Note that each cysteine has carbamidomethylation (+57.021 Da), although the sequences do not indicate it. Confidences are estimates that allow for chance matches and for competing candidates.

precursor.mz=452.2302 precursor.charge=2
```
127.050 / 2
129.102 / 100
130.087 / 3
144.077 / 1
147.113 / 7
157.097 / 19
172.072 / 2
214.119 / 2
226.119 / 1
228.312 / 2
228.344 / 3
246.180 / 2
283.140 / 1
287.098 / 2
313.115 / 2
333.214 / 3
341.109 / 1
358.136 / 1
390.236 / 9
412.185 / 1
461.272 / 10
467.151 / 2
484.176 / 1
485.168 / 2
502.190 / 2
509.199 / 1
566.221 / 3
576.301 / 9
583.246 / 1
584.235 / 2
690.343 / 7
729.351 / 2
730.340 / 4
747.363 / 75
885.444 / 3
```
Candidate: GVGNDAGSVK - 0.99
Modified residues: none
Molecular formula: C36H62N12O15
Calculated monoisotopic mass: 902.4458 Da
Explained intensity: 89%
Source protein: PilA1 (pilA1, D4P893)
Protein positions: 120-129
Species: Kingella kingae
Observed mass: 902.446 Da
Identified fragments:
147.11  y1
246.18  y2
333.21  y3
390.24  y4
461.27  y5
576.30  y6
690.34  y7
747.36  y8
157.10  b2
214.12  b3
130.09  y1-17
729.35  y8-18
730.34  y8-17
129.10  a2
144.08  internal GN-28
172.07  internal GN
287.10  internal GND
358.14  internal GNDA

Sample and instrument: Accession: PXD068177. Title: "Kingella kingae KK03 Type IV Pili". Origin (species): Kingella kingae PYKK081. Recorded for this sample: strain: KK03; genotype: wild type; material: purified type IV pili; medium: chocolate agar. enzyme=trypsin. MS used: Orbitrap Exploris 480.